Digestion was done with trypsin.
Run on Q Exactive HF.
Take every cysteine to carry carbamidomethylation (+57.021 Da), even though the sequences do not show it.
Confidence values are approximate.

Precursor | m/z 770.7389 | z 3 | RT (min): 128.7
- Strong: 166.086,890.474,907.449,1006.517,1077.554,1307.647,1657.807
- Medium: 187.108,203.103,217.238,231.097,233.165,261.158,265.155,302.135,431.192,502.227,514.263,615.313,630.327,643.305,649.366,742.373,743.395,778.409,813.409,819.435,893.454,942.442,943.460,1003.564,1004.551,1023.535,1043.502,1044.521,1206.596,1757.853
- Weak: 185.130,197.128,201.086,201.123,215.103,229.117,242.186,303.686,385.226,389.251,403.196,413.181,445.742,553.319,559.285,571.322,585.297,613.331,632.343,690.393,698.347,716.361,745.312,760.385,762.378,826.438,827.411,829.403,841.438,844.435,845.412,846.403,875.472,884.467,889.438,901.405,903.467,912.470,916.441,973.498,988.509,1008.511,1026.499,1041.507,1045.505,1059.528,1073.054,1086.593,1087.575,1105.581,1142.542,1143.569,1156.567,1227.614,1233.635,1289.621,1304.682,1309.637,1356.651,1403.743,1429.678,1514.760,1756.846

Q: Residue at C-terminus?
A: Phenylalanine, written F.

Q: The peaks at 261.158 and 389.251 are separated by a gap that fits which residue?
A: The spacing comes out at 128.093. That corresponds to lysine (K), residue mass 128.095.

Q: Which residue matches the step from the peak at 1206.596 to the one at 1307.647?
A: The separation is 101.051, consistent with threonine (T) at residue mass 101.048.

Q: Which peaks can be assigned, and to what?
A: {"y1": 166.086, "y2": 265.155, "y5": 649.366, "y6": 778.409, "y7": 907.449, "y8": 1006.517, "y9": 1077.554, "y10": 1206.596, "y11": 1307.647, "b2": 261.158, "b3": 389.251, "b6": 690.393, "b7": 819.435, "b8": 890.474, "b8^2": 445.742, "b9": 1003.564, "b11": 1233.635, "b12": 1304.682, "b13": 1403.743, "b18^2": 1023.535, "b19^2": 1073.054, "y5-NH3": 632.343, "y6-H2O": 760.385, "y7-H2O": 889.438, "y8-H2O": 988.509, "y9-H2O": 1059.528, "y11-H2O": 1289.621, "b10-H2O": 1086.593, "b10-NH3": 1087.575, "b14-H2O": 1514.760, "a2": 233.165, "int(AI)": 185.130, "int(DV-CO)": 187.108, "int(EA)": 201.086, "int(VE-CO)": 201.123, "int(TE-CO)": 203.103, "int(DV)": 215.103, "int(VE)": 229.117, "int(TE)": 231.097, "int(LK)": 242.186, "int(TEA)": 302.135, "int(PGFE)": 431.192, "int(PGFEA)": 502.227, "int(VEER)": 514.263, "int(PGFEAI)": 615.313}

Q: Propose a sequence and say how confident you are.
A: FLKPGFEAITEAVEERIDVF
Est. probability: 99%

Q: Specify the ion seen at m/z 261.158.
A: m/z 261.158 represents b2, namely the first 2 residues (FL), charge 1+.

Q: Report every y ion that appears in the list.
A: y1, y2, y5, y6, y7, y8, y9, y10 and y11.

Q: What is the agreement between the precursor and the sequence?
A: Taking 770.7387 as the calculated m/z, the error equals +0.2 ppm.